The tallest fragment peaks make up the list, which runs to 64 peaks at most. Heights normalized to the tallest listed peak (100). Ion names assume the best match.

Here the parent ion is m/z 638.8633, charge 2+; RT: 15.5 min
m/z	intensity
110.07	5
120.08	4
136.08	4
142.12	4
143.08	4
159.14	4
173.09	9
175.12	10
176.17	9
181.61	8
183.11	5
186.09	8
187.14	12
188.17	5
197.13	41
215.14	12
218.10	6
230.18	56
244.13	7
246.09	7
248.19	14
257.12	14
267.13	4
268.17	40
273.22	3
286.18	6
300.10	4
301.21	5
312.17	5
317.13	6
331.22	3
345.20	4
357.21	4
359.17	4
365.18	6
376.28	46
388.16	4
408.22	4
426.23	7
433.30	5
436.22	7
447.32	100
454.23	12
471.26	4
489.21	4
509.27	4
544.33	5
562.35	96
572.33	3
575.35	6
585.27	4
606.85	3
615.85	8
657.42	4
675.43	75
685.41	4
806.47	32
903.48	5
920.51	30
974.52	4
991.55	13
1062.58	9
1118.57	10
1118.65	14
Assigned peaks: 143.08 [AA internal], 173.09 [TA internal], 186.09 [AN internal], 187.14 [a2], 197.13 [b2-H2O], 215.14 [b2], 218.10 [NM-CO internal], 244.13 [TAA internal], 246.09 [NM internal], 257.12 [AAN internal], 268.17 [b3-H2O], 286.18 [b3], 317.13 [ANM internal], 357.21 [b4], 359.17 [NML internal], 376.28 [y1], 388.16 [AANM internal], 447.32 [y2], 454.23 [b5-NH3], 471.26 [b5], 544.33 [y3-H2O], 562.35 [y3], 585.27 [b6-NH3], 657.42 [y4-H2O], 675.43 [y4], 806.47 [y5], 903.48 [y6-NH3], 920.51 [y6], 974.52 [y7-NH3], 991.55 [y7], 1062.58 [y8]
Possible peptides:
1) LTAANMLDAK[+229.1629] (0.99)
Modified residues: a TMT 6/10/11-plex tag on K10
Formula: C52[13C]4H98N13[15N]O17S
Precursor mass error: +4.8 ppm
Taxon: Escherichia coli

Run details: Sample origin: Escherichia coli. Sample details: strain: DH5-alpha; material: cell lysate digest; medium: LB broth. Digestion of the proteins employed trypsin. For these measurements the instrument was Orbitrap Fusion and fragmentation was done by HCD.